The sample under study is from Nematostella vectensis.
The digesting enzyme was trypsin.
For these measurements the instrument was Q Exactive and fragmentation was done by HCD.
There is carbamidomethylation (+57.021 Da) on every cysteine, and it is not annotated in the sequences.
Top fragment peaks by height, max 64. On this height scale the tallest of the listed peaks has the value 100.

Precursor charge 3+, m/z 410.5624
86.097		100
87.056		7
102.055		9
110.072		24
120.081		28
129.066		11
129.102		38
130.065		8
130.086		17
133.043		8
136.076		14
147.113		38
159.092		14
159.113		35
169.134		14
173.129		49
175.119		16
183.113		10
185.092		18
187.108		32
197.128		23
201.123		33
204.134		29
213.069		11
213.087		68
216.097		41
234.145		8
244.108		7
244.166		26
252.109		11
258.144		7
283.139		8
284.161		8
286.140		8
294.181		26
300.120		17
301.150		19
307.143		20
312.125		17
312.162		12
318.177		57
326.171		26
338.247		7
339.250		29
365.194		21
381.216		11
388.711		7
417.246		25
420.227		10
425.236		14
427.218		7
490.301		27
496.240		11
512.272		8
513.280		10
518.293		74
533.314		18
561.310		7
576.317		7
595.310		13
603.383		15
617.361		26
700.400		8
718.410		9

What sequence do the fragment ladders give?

Precursor m/z 410.5624, charge 3+, neutral mass 1228.665 Da.

The y ions, taken from the C-terminus, build up from water plus a proton (19.018):
y1 147.113: +128.095 = K
y2 204.134: +57.021 = G
y3 318.177: +114.043 = N
y4 417.246: +99.069 = V
y5 518.293: +101.047 = T
y6 617.361: +99.068 = V
y7 718.410: +101.049 = T
What remains between the final y ion and the whole peptide (MH+)? 511.26 = an unresolved gap

Reading the b ions from the N-terminus, with a proton (1.007) as the start:
b2 187.108: +186.101 = possibly S + V
b3 284.161: +97.053 = P
b5 512.272: +228.111 = possibly D + L/I, or E + V, or M + P

These singly charged ions give only part of the sequence: (186.101 Da)P(228.111 Da)TVTVNGK.

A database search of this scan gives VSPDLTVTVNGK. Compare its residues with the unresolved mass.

Gap 186.101 -> VS (186.100)
Gap 228.111 -> DL (228.111)
Peptide mass: 1228.666 Da (calculated).

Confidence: 99%
Ions assigned: {"y1 +K": 147.113, "y2 +G": 204.134, "y3 +N": 318.177, "y4 +V": 417.246, "y5 +T": 518.293, "y6 +V": 617.361, "y7 +T": 718.410, "b2 +VS": 187.108, "b3 +P": 284.161, "b5 +DL": 512.272, "y1-H2O": 129.102, "y1-NH3": 130.086, "y3-NH3": 301.150, "y7-H2O": 700.400, "y10-H2O²⁺": 513.280, "b6-H2O": 595.310, "a2": 159.113, "int SPD": 300.120, "int PDL": 326.171, "int PDLT": 427.218, "L/I immonium": 86.097, "N immonium": 87.056}